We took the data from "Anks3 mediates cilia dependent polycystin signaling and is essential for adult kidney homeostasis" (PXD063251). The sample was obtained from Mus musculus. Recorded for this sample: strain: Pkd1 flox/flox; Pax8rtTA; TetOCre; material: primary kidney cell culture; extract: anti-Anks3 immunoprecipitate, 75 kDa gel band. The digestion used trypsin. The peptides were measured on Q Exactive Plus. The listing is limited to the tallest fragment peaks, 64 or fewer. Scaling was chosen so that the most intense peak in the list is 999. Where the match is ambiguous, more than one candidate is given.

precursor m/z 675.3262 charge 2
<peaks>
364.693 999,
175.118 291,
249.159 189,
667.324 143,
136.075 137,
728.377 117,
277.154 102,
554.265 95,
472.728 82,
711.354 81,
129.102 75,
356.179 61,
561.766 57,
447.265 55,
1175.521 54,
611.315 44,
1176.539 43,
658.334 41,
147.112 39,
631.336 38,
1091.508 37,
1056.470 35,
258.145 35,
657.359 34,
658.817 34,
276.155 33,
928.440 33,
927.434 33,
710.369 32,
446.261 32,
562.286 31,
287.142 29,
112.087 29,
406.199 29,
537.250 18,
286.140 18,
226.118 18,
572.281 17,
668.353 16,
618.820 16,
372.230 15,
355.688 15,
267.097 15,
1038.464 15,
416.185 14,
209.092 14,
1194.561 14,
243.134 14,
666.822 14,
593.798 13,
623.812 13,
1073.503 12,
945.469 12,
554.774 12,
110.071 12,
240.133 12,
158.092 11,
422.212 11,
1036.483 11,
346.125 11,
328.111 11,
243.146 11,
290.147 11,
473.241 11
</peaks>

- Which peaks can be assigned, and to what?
  175.118 -> y(1) | 290.147 -> y(2) | 631.336 -> y(5) | 728.377 -> y(6) | 364.693 -> y(6)^2+ | 422.212 -> y(7)^2+ | 472.728 -> y(8)^2+ | 1073.503 -> y(9) | 537.250 -> y(9)^2+ | 593.798 -> y(10)^2+ | 277.154 -> b(2) | 406.199 -> b(3) | 1175.521 -> b(10) | 158.092 -> y(1)-NH3 | 710.369 -> y(6)-H2O | 711.354 -> y(6)-NH3 | 355.688 -> y(6)-H2O^2+ | 356.179 -> y(6)-NH3^2+ | 927.434 -> y(8)-NH3 | 1056.470 -> y(9)-NH3 | 249.159 -> a(2) | 666.822 -> precursor-NH3^2+ | 243.134 -> internal IE | 328.111 -> internal ETD-H2O | 346.125 -> internal ETD | 554.265 -> internal PANRD | 112.087 -> immonium R-NH3 | 136.075 -> immonium Y | 928.440 -> y(8)-NH3 13C

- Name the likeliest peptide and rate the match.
  YIETDPANRDR (99%)